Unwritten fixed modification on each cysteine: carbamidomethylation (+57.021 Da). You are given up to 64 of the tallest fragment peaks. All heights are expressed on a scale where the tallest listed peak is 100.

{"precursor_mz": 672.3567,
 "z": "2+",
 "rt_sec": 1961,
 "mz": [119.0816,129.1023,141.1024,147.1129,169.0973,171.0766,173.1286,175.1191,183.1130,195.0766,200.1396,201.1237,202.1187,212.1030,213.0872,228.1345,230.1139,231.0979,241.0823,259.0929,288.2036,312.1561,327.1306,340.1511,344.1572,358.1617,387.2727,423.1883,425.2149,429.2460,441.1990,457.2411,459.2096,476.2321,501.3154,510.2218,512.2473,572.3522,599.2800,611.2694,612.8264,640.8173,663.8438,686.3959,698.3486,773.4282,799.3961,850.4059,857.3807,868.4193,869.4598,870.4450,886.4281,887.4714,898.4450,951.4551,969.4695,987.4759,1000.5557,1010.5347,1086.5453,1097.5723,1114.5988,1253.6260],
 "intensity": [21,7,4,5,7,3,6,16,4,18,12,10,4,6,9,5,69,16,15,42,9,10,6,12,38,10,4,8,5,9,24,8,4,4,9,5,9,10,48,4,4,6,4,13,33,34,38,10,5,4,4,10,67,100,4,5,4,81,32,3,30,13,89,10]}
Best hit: TQNINSNANVLR
Match confidence: 0.99
Not ruled out: none close
Modified residues: none | Explained intensity: 46% | Bonds covered: 10 of 11 | Precursor neutral mass: 1342.699 Da | Order not shown by the fragments: T1-Q2
Annotated peaks: [(175.1191, "y1"), (288.2036, "y2"), (387.2727, "y3"), (501.3154, "y4"), (572.3522, "y5"), (686.3959, "y6"), (773.4282, "y7"), (887.4714, "y8"), (1000.5557, "y9"), (1114.5988, "y10"), (230.1139, "b2"), (344.1572, "b3"), (457.2411, "b4"), (869.4598, "y8-H2O"), (870.4450, "y8-NH3"), (1097.5723, "y10-NH3"), (612.8264, "y11-H2O++"), (212.1030, "b2-H2O"), (213.0872, "b2-NH3"), (327.1306, "b3-NH3"), (202.1187, "a2"), (429.2460, "a4"), (663.8438, "parent-NH3++"), (200.1396, "int. NI-CO"), (228.1345, "int. NI")]
Likely also present: EEVTSTVSSSYR (2+), giving b2 259.0929, b3 358.1617, y3 425.2149, b4 459.2096, y4 512.2473, y5 599.2800, y6 698.3486, y7 799.3961, y8 886.4281, y9 987.4759, y10 1086.5453

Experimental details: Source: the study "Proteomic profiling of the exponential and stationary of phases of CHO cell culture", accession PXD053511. The sample derives from Cricetulus griseus. Cells treated briefly with cycloheximide, pelleted, RIPA lysis with sonication, semi-automated SP3 tryptic digestion; nano-LC C18 (50 cm PepMap) 140 min gradient, Orbitrap Eclipse positive-mode DDA with HCD, Orbitrap MS2. Sample conditions: strain: CHO-K1GS (non-antibody producing); material: cell pellet; medium: CD FortiCHO with 4 mM L-glutamine; treatment: cycloheximide before harvest; dose: 100 µg/ml for 5 min; time: 96 h (exponential phase). The digest was prepared with trypsin. Mass spectrometer Orbitrap Eclipse, fragmentation HCD.